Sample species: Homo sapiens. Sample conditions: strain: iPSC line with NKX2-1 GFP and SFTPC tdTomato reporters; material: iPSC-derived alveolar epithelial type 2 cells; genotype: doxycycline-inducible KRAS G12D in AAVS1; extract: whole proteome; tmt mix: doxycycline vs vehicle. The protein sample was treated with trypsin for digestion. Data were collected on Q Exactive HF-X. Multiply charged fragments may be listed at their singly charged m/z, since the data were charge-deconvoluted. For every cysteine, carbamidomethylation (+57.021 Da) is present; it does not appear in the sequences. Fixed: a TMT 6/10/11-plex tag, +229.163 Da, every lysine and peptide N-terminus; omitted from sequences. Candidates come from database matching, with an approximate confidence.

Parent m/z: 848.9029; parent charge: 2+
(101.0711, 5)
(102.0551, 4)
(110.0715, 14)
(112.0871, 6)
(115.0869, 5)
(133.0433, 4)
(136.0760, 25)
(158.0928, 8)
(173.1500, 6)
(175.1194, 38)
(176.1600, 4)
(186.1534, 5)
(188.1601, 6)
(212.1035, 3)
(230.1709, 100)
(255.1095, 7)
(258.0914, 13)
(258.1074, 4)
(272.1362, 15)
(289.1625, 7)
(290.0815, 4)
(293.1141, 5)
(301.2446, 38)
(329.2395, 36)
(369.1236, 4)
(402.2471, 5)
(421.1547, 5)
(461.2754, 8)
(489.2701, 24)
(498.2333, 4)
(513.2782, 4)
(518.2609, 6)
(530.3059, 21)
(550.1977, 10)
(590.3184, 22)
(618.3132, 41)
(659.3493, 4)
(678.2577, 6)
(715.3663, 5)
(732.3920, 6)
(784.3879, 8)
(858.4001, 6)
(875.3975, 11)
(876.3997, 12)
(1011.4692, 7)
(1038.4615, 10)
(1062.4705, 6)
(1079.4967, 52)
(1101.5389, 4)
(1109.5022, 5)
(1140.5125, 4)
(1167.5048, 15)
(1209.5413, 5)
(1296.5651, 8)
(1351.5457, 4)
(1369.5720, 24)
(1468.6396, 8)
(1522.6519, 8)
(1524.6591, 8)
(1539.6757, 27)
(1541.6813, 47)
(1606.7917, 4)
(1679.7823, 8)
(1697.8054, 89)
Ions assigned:
- y1, 175.1194
- y2, 289.1625
- y3, 402.2471
- y4, 530.3059
- y5, 659.3493
- y8, 1079.4967
- b1, 329.2395
- b2, 489.2701
- b3, 618.3132
- b4, 715.3663
- b5, 875.3975
- b6, 1038.4615
- b7, 1167.5048
- y1-NH3, 158.0928
- y2-NH3, 272.1362
- y4-NH3, 513.2782
- y8-NH3, 1062.4705
- y10-NH3, 1351.5457
- a1, 301.2446
- a2, 461.2754
- a3, 590.3184
- internal PC, 258.0914
- internal EQ, 258.1074
- internal CE, 290.0815
- internal YE, 293.1141
- internal PCY, 421.1547
- internal EPCY, 550.1977
- internal PCYEQ, 678.2577
- imm(Q), 101.0711
- imm(E), 102.0551
- imm(R-NH3), 112.0871
- imm(C(cam)), 133.0433
- imm(Y), 136.0760
- intact tag, 230.1709
- b5 isotope, 876.3997
Peptide call: VCEPCYEQLNR
ID confidence: very high, 99%
Elemental formula: C68[13C]4H114N19[15N]O23S2 | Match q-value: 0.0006 | Precursor neutral mass: 1695.791 Da | Residues the ladder does not order: none